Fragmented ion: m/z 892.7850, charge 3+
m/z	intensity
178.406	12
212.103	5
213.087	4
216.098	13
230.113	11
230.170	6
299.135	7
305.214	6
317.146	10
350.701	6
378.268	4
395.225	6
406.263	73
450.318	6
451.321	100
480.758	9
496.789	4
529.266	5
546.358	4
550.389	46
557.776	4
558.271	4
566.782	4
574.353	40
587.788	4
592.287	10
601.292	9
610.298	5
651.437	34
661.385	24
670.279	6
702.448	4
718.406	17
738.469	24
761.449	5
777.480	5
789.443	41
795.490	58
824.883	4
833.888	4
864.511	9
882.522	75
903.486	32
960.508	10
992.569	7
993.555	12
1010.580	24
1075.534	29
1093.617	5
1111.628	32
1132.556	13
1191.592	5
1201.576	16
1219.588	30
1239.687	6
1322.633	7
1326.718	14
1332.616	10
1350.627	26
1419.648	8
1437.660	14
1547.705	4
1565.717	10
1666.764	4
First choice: (tmtpro)-TPASGANGDGSMSQTQSGSTVK(tmtpro), 99%
Modifications: a TMTpro tag on the N-terminus and a TMTpro tag on K22
Molecular formula: C96[13C]14H184N28[15N]4O42S
Calculated mass: 2675.3318 Da
Precursor mass error: +0.5 ppm
Matched intensity: 89%
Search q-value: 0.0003
Protein: Protease 1 (P15636)
Position in protein: 290-311
Measured neutral mass: 2675.333 Da
Peptide ends: one end was not made by the enzyme
Stretches of unproven order: P2-A3
Assignments:
212.103  internal QT-H2O
216.098  internal SQ
230.113  internal QT
299.135  internal SQT-H2O
305.214  tag ion
317.146  internal SQT
378.268  a1
406.263  b1
451.321  y1
496.789  y7-H2O++
546.358  a3
550.389  y2
574.353  b3
651.437  y3
661.385  b4
718.406  b5
738.469  y4
761.449  a6
777.480  y5-H2O
789.443  b6
795.490  y5
864.511  y6-H2O
882.522  y6
903.486  b7
960.508  b8
992.569  y7-H2O
993.555  y7-NH3
1010.580  y7
1075.534  b9
1093.617  y8-H2O
1111.628  y8
1132.556  b10
1191.592  a11
1201.576  b11-H2O
1219.588  b11
1239.687  y9
1322.633  a12
1326.718  y10
1332.616  b12-H2O
1350.627  b12
1419.648  b13-H2O
1437.660  b13
1547.705  b14-H2O
1565.717  b14
1666.764  b15

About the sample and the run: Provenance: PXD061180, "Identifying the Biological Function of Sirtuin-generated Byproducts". Origin (species): Homo sapiens. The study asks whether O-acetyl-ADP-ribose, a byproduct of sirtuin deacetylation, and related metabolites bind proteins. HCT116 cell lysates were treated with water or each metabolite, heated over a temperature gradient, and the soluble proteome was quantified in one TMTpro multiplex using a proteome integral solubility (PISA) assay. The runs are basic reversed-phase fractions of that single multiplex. Sample details: strain: HCT116; material: cell lysate; extract: soluble fraction after 48-58 °C heat gradient; multiplexed treatments: water control, O-acetyl-ADP-ribose, ADP-ribose, nicotinamide, NAD, AMP (1 mM each). The peptides result from digestion with trypsin. Run on Orbitrap Fusion Lumos, fragmented with HCD.